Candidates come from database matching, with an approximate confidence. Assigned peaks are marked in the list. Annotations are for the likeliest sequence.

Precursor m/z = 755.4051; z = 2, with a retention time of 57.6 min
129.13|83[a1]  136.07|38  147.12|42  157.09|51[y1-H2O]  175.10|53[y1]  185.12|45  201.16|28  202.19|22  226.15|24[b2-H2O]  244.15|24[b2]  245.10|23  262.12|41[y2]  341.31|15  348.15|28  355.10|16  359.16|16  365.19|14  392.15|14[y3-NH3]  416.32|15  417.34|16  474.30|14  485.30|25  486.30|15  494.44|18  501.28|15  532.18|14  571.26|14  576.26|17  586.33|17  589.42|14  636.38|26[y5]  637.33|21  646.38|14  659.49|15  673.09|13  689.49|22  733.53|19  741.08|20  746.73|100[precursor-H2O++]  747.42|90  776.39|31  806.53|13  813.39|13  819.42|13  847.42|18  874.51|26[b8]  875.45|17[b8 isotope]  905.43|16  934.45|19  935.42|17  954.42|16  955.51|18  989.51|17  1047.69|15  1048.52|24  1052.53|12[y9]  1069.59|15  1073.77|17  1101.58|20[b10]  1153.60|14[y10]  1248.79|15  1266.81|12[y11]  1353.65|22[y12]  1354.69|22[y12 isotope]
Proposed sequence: RSLTSSLENIFSR
Reliability: 99%
Formula: C64H108N20O22
Mass error: +0.6 ppm
Bond coverage: 8 of 12
From protein: TBC1 domain family member 4 (TBC1D4, O60343)
Location: 565-577
Protein's organism: Homo sapiens

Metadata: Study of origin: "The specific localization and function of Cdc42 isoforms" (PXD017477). The sample was obtained from Homo sapiens. Experimental condition: strain: HEK; material: cell lysate; extract: GFP-Trap immunoprecipitation, on-bead trypsin/LysC digest; time: 2 days after transfection. Cleavage enzyme: trypsin. Instrument = Orbitrap Fusion; fragmentation = HCD. Fragment masses are of low resolution, good to about 0.5 m/z.